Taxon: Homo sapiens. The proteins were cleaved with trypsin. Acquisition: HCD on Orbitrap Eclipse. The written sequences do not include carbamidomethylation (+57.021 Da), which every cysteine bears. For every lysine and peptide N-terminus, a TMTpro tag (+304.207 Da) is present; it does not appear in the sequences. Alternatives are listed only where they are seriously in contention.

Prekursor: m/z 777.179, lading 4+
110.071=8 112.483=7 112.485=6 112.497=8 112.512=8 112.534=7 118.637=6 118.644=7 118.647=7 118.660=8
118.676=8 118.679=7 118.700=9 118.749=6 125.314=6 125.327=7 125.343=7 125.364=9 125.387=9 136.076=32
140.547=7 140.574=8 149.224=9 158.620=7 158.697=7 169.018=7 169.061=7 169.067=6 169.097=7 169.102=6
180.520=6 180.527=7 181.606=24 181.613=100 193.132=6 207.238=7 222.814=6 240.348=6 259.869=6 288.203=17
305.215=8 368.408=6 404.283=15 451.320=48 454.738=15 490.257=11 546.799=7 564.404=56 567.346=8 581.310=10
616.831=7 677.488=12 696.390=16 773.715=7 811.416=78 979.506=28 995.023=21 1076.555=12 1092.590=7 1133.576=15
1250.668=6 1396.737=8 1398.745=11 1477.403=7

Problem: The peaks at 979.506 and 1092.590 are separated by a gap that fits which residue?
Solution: The peaks are 113.084 apart, matching leucine or isoleucine (L/I) with residue mass 113.084.

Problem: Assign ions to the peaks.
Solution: 811.42 [b4]; 564.40 [y2]; 451.32 [y1]; 136.08 [imm(Y)]; 979.51 [b6]; 995.02 [b15++]; 696.39 [b3]; 1133.58 [b17++]; 404.28 [b1]; 677.49 [y3]; 1076.56 [b16++]; 110.07 [imm(H)]; 305.22 [whole tag]; 567.35 [b2]; 169.10 [internal-PA]; 1092.59 [b7]; 1250.67 [b9]

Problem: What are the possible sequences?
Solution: VYEDPALSAIFLHNNYNYILK
Assignment confidence: firm

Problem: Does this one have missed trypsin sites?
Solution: None.

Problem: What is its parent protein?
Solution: Exocyst complex component 7 (EXOC7, Q9UPT5), residues 566 to 586.